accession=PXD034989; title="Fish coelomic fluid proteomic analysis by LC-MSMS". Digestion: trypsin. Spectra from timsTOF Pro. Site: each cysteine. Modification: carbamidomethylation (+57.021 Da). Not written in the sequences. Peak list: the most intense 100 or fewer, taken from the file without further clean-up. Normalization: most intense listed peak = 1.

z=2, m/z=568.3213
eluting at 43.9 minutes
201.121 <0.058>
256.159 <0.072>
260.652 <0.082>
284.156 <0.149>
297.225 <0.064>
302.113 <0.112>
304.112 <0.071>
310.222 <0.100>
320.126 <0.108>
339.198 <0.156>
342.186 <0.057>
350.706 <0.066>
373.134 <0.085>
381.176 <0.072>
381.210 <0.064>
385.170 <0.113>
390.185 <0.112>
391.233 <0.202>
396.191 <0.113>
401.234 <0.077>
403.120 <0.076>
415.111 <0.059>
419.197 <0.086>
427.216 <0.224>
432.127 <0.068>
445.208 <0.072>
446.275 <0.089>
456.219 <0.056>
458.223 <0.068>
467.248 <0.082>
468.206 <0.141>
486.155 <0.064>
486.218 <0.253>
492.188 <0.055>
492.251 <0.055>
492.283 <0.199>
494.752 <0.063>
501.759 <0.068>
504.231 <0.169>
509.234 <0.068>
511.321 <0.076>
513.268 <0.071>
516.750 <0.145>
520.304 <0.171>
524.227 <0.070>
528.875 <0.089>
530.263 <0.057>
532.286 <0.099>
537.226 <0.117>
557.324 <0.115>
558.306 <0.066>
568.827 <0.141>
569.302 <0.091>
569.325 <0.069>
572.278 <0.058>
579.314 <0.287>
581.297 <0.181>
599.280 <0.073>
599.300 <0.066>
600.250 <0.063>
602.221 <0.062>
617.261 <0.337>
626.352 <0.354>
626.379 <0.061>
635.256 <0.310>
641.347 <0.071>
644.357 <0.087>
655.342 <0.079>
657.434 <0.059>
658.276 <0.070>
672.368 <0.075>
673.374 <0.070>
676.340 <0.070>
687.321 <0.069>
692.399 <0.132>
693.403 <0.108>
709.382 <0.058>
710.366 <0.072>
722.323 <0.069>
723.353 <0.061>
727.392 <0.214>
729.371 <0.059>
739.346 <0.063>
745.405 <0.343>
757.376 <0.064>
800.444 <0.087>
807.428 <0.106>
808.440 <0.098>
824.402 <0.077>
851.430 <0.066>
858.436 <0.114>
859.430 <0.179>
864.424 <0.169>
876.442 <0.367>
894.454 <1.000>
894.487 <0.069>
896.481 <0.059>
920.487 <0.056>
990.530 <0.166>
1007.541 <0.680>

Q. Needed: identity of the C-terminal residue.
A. K, lysine.

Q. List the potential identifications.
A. KLSDISTMLK (prob. 99%)

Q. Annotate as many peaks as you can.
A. y8 = 894.45; y9 = 1007.54; b8 = 876.44; b6-H2O = 626.35; b7 = 745.41; y5 = 579.31; b4-NH3 = 427.22; b7-H2O = 727.39; y3 = 391.23; y4 = 492.28; b8-NH3 = 859.43; y6 = 692.40; b5 = 557.32; b8-H2O = 858.44; int STM-H2O = 302.11; int STM = 320.13; y6 isotope = 693.40; y7 = 807.43; b6 = 644.36

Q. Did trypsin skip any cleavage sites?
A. The chain stayed uncut after K1, which makes 1.